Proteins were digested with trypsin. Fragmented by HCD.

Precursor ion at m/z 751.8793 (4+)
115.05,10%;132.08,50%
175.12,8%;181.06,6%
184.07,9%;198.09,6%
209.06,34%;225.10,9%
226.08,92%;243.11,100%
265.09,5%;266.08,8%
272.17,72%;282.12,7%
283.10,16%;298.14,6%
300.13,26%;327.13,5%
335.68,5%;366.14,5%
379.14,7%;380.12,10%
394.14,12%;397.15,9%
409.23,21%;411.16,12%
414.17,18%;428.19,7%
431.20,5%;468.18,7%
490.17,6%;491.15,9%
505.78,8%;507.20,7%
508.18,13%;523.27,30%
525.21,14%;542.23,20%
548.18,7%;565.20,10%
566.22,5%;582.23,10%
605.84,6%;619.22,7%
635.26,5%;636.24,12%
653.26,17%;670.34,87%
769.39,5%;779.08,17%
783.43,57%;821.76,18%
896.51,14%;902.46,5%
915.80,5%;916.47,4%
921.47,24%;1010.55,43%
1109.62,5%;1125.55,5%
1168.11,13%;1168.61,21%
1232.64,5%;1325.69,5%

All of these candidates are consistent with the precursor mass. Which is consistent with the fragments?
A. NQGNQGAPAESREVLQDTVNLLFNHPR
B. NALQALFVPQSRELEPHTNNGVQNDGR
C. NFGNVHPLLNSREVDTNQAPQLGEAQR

A - NQGNQGAPAESREVLQDTVNLLFNHPR. A count of matched b and y ions gives 22 for A, 1 for B and 2 for C.

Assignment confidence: high, 99%
Marked peaks:
- y1, 175.12
- b2-18, 225.10
- b2-17, 226.08
- b2, 243.11
- y2, 272.17
- b3-18, 282.12
- b3-17, 283.10
- int PAE, 298.14
- b3, 300.13
- y5^2+, 335.68
- b4-17, 397.15
- y3, 409.23
- b4, 414.17
- int QGNQ, 428.19
- y8^2+, 505.78
- y4, 523.27
- b5-17, 525.21
- b5, 542.23
- b6-17, 582.23
- y10^2+, 605.84
- b7-17, 653.26
- y5, 670.34
- y20^3+, 779.08
- y6, 783.43
- y22^3+, 821.76
- y7, 896.51
- y24^3+, 902.46
- y25^3+, 921.47
- y8, 1010.55
- y9, 1109.62
- y20^2+, 1168.11
- y20^2+ 13C, 1168.61
- y11, 1325.69